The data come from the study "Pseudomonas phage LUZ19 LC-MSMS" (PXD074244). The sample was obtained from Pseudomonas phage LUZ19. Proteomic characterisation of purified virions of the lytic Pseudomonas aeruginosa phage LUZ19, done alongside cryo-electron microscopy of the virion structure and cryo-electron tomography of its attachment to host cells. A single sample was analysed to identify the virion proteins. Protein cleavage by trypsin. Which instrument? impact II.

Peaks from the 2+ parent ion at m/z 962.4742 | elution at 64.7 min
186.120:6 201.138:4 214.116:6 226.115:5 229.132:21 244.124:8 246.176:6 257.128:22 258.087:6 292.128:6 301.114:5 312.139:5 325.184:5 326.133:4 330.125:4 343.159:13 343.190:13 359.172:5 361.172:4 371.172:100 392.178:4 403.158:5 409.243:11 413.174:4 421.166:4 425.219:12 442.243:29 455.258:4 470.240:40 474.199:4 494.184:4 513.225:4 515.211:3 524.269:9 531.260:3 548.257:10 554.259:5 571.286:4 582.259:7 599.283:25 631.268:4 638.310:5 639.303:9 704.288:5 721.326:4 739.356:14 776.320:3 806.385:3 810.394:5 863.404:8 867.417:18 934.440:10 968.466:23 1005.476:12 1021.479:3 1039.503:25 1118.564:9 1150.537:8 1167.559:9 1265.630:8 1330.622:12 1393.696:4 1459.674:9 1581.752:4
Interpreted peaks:
- y4, 548.257
- y7, 863.404
- y8, 934.440
- y9, 1005.476
- y10, 1118.564
- y11, 1265.630
- y12, 1393.696
- y14, 1581.752
- b5, 531.260
- b7, 806.385
- b3-H2O, 325.184
Interpretation: DKVGMQFLAASLDMNQR
Probability: 0.90
Lower-ranked matches: none in contention
Formula: C81H134N24O26S2
Precursor error: -0.2 ppm
Share of listed intensity explained: 12%
Cleavages seen: 8 of 16
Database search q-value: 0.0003
Protein match: Internal virion protein (gp36, A9J7C3)
Location: 238-254
Species: Pseudomonas phage